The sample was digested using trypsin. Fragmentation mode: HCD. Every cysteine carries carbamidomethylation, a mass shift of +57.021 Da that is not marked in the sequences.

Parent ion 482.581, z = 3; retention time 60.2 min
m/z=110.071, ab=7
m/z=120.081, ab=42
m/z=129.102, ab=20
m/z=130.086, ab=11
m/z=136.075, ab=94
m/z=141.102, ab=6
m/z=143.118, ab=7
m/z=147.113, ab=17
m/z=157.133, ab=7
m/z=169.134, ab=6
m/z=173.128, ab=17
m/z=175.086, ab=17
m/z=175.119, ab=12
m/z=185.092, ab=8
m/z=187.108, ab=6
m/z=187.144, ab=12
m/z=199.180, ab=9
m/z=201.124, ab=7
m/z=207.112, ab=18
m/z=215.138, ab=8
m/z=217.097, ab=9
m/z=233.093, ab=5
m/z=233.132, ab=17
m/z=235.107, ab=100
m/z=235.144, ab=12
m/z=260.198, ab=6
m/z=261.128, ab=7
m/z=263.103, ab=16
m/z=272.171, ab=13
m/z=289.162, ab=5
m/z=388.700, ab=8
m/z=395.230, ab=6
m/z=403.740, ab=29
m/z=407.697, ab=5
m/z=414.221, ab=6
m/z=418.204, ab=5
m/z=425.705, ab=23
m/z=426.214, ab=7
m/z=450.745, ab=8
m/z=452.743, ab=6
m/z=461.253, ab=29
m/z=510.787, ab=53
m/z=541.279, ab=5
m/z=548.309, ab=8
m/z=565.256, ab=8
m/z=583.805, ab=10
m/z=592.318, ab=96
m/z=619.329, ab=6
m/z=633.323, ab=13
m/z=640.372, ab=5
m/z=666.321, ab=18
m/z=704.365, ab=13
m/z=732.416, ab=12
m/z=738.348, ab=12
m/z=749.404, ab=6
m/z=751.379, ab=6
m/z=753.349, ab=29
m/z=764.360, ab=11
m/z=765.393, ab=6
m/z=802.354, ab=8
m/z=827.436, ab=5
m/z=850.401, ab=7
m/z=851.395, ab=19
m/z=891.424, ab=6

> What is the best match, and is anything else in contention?
DFYVDQIHRPR (firm, 99%)

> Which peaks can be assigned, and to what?
175.119 is y(1), 272.171 is y(2), 403.740 is y(6) 2+, 461.253 is y(7) 2+, 510.787 is y(8) 2+, 592.318 is y(9) 2+, 263.103 is b(2), 548.309 is y(4)-NH3, 395.230 is y(6)-NH3 2+, 452.743 is y(7)-NH3 2+, 583.805 is y(9)-NH3 2+, 235.107 is a(2), 110.071 is H immonium, 120.081 is F immonium, 136.075 is Y immonium

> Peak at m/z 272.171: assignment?
m/z 272.171 is assigned as y(2), that is, the last 2 residues (PR), charge 1+.

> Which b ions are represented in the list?
b2.

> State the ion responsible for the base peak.
At m/z 235.107 the ion is a(2), which denotes the first 2 residues (DF), charge 1+, minus CO.